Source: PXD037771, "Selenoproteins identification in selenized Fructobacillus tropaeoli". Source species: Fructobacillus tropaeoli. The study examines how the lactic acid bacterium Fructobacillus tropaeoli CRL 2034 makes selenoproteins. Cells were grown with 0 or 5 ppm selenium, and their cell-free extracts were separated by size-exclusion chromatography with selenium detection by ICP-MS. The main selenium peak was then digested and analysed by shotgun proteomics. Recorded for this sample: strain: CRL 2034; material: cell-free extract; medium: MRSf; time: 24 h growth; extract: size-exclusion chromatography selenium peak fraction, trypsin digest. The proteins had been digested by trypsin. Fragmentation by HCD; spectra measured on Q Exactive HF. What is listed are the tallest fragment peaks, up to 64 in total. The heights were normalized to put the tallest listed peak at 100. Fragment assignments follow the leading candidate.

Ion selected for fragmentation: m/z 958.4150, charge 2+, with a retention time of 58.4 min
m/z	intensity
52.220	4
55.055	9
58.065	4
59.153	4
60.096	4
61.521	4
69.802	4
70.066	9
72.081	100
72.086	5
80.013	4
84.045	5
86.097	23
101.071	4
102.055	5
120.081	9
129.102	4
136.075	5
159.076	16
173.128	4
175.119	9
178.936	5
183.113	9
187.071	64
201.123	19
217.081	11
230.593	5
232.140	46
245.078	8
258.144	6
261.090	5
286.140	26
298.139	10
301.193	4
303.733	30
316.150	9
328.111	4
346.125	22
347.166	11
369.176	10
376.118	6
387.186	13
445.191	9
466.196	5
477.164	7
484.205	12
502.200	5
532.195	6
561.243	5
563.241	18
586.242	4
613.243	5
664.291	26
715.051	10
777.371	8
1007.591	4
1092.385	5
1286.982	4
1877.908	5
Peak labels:
175.119	y1
232.140	y2
347.166	y3
563.241	y5
664.291	y6
777.371	y7
187.071	b2
286.140	b3
387.186	b4
369.176	b4-H2O
484.205	b5-H2O
613.243	b6-H2O
159.076	a2
258.144	a3
173.128	int(VT-CO)
183.113	int(VT-H2O)
201.123	int(VT)
217.081	int(TD)
245.078	int(DE)
261.090	int(EM)
298.139	int(VTD-H2O)
316.150	int(VTD)
328.111	int(TDE-H2O)
346.125	int(TDE)
376.118	int(DEM)
445.191	int(EVTD)
477.164	int(TDEM)
72.081	V immonium
84.045	E-H2O immonium
86.097	L/I immonium
102.055	E immonium
136.075	Y immonium
Peptide call: GEVTDEMVDYLTSEDGR
Est. probability: 99%
Molecular formula: C78H122N20O34S
Error: +0.1 ppm
Cleavages seen: 9 of 16
Protein match: Glutamate--tRNA ligase (gltX, A0ABM9N0E0)
Organism: Fructobacillus tropaeoli
Neutral mass: 1914.815 Da
Peptide ends: one end was not made by the enzyme